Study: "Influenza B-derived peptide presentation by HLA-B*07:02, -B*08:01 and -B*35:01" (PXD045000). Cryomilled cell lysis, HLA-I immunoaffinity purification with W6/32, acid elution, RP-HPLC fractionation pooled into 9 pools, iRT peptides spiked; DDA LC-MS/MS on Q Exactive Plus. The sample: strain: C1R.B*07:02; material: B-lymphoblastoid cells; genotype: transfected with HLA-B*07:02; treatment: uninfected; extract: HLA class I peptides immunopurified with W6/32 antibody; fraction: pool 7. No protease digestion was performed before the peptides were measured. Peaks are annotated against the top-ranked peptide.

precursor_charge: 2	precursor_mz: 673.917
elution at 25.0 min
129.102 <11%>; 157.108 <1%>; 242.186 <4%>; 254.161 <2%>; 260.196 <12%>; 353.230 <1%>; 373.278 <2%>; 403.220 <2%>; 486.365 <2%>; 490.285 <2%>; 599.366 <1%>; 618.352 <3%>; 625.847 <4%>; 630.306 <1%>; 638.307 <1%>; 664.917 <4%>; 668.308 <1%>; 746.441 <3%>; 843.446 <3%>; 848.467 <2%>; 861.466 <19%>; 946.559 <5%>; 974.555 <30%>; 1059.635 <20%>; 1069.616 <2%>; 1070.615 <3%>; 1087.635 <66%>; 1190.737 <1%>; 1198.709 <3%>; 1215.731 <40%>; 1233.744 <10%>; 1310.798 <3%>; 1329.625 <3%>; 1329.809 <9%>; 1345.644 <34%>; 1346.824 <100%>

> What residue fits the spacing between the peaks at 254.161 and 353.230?
Delta = 99.069; match: valine (V) (residue mass 99.068).

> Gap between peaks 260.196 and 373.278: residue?
For a gap of 113.082, the match is leucine or isoleucine (L/I), with residue mass 113.084.

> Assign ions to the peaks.
y2	260.196
y3	373.278
y4	486.365
y10	1190.737
b2	254.161
b3	353.230
b4	490.285
b5	618.352
b6	746.441
b7	861.466
b8	974.555
b9	1087.635
b10	1215.731
y2-H2O	242.186
b9-H2O	1069.616
b9-NH3	1070.615
b10-NH3	1198.709
b10-H2O++	599.366
a8	946.559
a9	1059.635
prec-H2O++	664.917
prec	1346.824

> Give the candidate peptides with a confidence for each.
{"RPVHQKDILKL": 0.99}

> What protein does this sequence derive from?
PMS1 protein homolog 1 (PMS1, P54277), residues 265 to 275.

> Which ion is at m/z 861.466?
The m/z 861.466 peak is b7, meaning the first 7 residues (RPVHQKD), charge 1+.